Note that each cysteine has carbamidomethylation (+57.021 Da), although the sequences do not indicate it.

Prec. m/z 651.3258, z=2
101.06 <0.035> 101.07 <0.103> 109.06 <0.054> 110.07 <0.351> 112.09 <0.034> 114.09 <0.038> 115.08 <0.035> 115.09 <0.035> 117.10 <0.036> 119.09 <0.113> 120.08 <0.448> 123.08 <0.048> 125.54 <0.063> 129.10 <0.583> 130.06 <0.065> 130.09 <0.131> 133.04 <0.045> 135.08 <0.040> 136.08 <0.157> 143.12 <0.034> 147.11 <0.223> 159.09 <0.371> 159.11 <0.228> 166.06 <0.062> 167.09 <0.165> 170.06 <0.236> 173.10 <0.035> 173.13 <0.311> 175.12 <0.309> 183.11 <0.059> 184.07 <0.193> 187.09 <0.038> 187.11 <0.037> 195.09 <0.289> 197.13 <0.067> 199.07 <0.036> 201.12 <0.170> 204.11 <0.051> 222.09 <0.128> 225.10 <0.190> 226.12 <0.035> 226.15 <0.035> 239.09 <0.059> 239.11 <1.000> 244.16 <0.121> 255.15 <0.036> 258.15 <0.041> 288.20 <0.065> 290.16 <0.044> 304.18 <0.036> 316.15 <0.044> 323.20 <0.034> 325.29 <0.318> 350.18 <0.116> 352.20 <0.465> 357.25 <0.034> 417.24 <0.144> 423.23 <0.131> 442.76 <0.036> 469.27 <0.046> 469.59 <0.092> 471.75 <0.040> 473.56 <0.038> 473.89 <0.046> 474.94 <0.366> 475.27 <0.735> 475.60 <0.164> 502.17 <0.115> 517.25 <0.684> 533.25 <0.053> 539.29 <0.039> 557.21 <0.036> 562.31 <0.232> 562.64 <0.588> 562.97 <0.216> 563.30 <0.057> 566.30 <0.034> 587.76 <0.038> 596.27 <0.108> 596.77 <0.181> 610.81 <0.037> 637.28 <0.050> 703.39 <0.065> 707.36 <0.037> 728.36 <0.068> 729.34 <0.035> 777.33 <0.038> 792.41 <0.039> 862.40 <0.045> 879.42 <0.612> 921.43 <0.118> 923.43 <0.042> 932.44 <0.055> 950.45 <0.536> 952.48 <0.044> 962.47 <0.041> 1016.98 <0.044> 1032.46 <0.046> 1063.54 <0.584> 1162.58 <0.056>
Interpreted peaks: y1 (175.12), y2 (288.20), y3 (417.24), y7 (879.42), y8 (950.45), y9 (1063.54), b2 (239.11), b3 (352.20), b4 (423.23), y7-NH3 (862.40), y8-H2O (932.44), immonium H (110.07), immonium R-NH3 (112.09), immonium Y (136.08)
Shortlist:
#1 THLAPYSDELR [very strong, 99%]
Elemental formula: C57H88N16O19
Calculated monoisotopic mass: 1300.6412 Da
Error: -3.2 ppm
Explained intensity: 30%
Bonds covered: 6 of 10
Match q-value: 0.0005
Source protein: Apolipoprotein A-I (APOA1, P02647)
Protein positions: 185-195
Taxon: Homo sapiens
Observed mass: 1300.637 Da

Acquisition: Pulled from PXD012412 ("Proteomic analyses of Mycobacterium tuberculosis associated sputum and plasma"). Species in the dataset: Mycobacterium tuberculosis and Homo sapiens. Sample details: material: blood plasma; extract: FASP tryptic digest. Proteins were cut into peptides with trypsin. Note that the data were acquired on Q Exactive with HCD fragmentation.